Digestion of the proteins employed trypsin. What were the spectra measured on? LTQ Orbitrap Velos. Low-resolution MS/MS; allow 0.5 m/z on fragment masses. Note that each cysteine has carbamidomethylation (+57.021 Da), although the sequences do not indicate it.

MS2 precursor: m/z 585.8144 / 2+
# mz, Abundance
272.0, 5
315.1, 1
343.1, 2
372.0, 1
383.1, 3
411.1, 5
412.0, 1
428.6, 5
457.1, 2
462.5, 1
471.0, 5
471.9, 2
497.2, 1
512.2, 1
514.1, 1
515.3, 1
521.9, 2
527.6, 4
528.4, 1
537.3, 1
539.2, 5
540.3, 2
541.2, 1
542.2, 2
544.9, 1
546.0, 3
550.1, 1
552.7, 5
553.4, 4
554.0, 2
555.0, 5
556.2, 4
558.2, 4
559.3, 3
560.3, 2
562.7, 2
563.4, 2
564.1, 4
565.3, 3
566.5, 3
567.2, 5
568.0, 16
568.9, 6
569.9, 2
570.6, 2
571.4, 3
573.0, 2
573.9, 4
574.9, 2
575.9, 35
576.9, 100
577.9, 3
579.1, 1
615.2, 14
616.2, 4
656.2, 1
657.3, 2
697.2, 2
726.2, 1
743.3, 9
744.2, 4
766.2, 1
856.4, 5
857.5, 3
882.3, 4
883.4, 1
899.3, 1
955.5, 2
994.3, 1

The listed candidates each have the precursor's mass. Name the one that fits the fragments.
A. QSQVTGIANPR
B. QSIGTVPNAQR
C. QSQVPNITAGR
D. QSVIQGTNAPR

D, i.e. QSVIQGTNAPR. Per candidate, the matched b and y ions number 6 for A, 3 for B, 3 for C and 14 for D.

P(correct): 99%
Interpreted peaks: {"272.0": "y2", "343.1": "y3", "411.1": "b4-NH3", "412.0": "b4-NH3 M+1", "428.6": "y8(2+)", "457.1": "y4", "539.2": "b5-NH3", "556.2": "b5", "558.2": "y5", "576.9": "prec-H2O(2+)", "615.2": "y6", "616.2": "y6 M+1", "743.3": "y7", "744.2": "y7 M+1", "856.4": "y8", "857.5": "y8 M+1", "882.3": "b9-NH3", "883.4": "b9-NH3 M+1"}